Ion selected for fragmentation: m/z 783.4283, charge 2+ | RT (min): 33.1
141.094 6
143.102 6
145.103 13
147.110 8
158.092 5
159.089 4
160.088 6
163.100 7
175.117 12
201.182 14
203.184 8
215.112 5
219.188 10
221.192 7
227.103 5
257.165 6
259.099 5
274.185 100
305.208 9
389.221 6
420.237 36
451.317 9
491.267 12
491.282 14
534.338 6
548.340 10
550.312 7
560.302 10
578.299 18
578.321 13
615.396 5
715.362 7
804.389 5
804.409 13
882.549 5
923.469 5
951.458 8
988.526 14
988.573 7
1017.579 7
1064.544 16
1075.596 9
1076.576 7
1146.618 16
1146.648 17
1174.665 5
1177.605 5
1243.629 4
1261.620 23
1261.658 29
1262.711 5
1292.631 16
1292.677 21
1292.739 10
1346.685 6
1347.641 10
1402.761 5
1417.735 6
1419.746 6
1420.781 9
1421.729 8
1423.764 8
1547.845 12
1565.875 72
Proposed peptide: (+304.21)-DASPEFLLDVR
Probability: 99%
Runners-up: -
Modified residues: an iTRAQ 8-plex tag on the N-terminus
Chemical formula: C63[13C]7H112N17[15N]O22
Precursor mass error: +1.1 ppm
Intensity explained: 40%
Cleavages seen: 9 of 10
From protein: Asparagine--tRNA ligase (asnS, A0A097QV17)
Protein positions: 108-118
Species: Thermococcus eurythermalis
Precursor neutral mass: 1564.842 Da
Annotated peaks:
m/z 158.09: y1-NH3+
m/z 175.12: y1+
m/z 257.17: y2-NH3+
m/z 274.19: y2+
m/z 389.22: y3+
m/z 420.24: b1+
m/z 491.28: b2+
m/z 550.31: a3+
m/z 560.30: b3-H2O+
m/z 578.30: b3+
m/z 715.36: internal PEFLLD
m/z 804.41: b5+
m/z 923.47: a6+
m/z 951.46: b6+
m/z 1064.54: b7+
m/z 1075.60: y9+
m/z 1146.62: y10+
m/z 1292.68: b9+

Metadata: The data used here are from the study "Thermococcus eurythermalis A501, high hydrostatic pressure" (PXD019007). Sample organism: Thermococcus eurythermalis. The digesting enzyme was trypsin. The mass spectrometer used for acquisition was TripleTOF 5600.